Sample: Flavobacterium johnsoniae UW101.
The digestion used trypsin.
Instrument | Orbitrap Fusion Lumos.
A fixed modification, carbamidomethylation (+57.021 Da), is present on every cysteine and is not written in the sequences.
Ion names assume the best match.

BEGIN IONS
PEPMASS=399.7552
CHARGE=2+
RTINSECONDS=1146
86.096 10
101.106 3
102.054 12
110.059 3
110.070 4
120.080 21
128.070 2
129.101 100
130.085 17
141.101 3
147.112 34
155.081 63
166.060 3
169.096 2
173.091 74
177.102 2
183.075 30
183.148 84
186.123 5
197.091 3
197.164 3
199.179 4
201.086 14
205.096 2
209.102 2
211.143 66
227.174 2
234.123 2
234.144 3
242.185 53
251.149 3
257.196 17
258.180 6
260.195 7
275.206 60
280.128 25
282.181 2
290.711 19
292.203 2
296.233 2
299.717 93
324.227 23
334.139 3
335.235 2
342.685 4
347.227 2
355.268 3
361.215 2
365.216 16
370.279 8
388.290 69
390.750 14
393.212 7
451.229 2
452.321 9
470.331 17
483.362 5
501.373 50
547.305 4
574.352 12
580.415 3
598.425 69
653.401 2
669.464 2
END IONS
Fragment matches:
y1	147.11
y2	275.21
y3	388.29
y4	501.37
y5	598.43
y5++	299.72
y6	669.46
y6++	335.24
b2	201.09
y1-H2O	129.10
y1-NH3	130.09
y2-H2O	257.20
y2-NH3	258.18
y3-H2O	370.28
y4-H2O	483.36
b2-H2O	183.08
b3-H2O	280.13
b4-H2O	393.21
a1	102.05
a2	173.09
precursor-H2O++	390.75
int(AP-CO)	141.10
int(AP)	169.10
int(PI-CO)	183.15
int(II-CO)	199.18
int(PI)	211.14
int(II)	227.17
int(IK)	242.19
int(API)	282.18
int(PII)	324.23
int(IIK)	355.27
int(PIIK)	452.32
imm L/I	86.10
imm K	101.11
Proposed sequence: EAPIIKK
Estimated probability: 99%
Modifications: none
Chemical formula: C37H67N9O10
Monoisotopic mass: 797.5011 Da
Precursor error: -6.6 ppm
Share of listed intensity explained: 82%
Backbone bonds with an ion: 6 of 6
Protein's organism: Flavobacterium johnsoniae
Neutral mass: 797.496 Da